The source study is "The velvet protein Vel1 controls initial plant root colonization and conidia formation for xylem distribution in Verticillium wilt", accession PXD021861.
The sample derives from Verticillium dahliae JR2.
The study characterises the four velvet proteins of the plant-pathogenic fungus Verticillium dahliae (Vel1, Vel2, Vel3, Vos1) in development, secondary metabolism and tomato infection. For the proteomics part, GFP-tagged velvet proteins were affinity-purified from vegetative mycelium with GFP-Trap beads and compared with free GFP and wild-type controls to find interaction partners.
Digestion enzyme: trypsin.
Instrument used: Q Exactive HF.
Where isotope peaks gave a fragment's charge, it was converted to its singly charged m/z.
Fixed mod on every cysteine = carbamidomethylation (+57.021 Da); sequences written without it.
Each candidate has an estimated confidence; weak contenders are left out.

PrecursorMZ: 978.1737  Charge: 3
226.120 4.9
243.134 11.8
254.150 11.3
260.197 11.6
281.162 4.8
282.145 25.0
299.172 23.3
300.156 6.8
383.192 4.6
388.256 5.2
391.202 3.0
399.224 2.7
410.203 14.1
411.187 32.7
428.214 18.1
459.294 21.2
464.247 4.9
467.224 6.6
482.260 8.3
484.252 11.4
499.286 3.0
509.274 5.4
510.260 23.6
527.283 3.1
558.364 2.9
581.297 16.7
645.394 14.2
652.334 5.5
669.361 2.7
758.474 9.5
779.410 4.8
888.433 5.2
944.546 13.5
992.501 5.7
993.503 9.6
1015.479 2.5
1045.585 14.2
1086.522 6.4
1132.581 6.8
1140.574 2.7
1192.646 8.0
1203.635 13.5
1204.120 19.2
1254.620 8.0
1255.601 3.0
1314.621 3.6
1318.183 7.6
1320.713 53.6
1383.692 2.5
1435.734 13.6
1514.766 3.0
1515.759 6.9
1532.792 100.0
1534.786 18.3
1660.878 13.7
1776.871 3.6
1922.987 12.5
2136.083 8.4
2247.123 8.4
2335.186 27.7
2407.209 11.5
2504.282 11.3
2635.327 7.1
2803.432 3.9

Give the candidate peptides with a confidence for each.
QGLEVAAQNVFDKPN(+0.98)GAFTGEISVAQLK
Match confidence: confident

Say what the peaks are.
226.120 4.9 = n/a
243.134 11.8 = int(LE)
254.150 11.3 = n/a
260.197 11.6 = y2
281.162 4.8 = b3-H2O
282.145 25.0 = b3-NH3
299.172 23.3 = b3
300.156 6.8 = int(GLE)
383.192 4.6 = n/a
388.256 5.2 = y3
391.202 3.0 = n/a
399.224 2.7 = int(GLEV)
410.203 14.1 = b4-H2O
411.187 32.7 = b4-NH3
428.214 18.1 = b4
459.294 21.2 = y4
464.247 4.9 = n/a
467.224 6.6 = n/a
482.260 8.3 = n/a
484.252 11.4 = n/a
499.286 3.0 = a5
509.274 5.4 = b5-H2O
510.260 23.6 = b5-NH3
527.283 3.1 = b5
558.364 2.9 = y5
581.297 16.7 = b6-NH3
645.394 14.2 = y6
652.334 5.5 = b7-NH3
669.361 2.7 = b7
758.474 9.5 = y7
779.410 4.8 = b8-H2O
888.433 5.2 = n/a
944.546 13.5 = y9
992.501 5.7 = b10-H2O
993.503 9.6 = b10-NH3
1015.479 2.5 = n/a
1045.585 14.2 = y10
1086.522 6.4 = n/a
1132.581 6.8 = y21^2
1140.574 2.7 = b11-NH3
1192.646 8.0 = y11
1203.635 13.5 = y23^2
1204.120 19.2 = n/a
1254.620 8.0 = b12-H2O
1255.601 3.0 = b12-NH3
1314.621 3.6 = n/a
1318.183 7.6 = n/a
1320.713 53.6 = y13
1383.692 2.5 = b13-NH3
1435.734 13.6 = y14
1514.766 3.0 = y15-H2O
1515.759 6.9 = y15-NH3
1532.792 100.0 = y15
1534.786 18.3 = n/a
1660.878 13.7 = y16
1776.871 3.6 = n/a
1922.987 12.5 = y18
2136.083 8.4 = y20
2247.123 8.4 = y21-NH3
2335.186 27.7 = y22
2407.209 11.5 = n/a
2504.282 11.3 = n/a
2635.327 7.1 = n/a
2803.432 3.9 = n/a

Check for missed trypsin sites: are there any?
The peptide contains none.

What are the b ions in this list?
b3, b4, b5 and b7.

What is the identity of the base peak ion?
The annotation at m/z 1532.792 is y15, which stands for the last 15 residues (PNGAFTGEISVAQLK), charge 1+.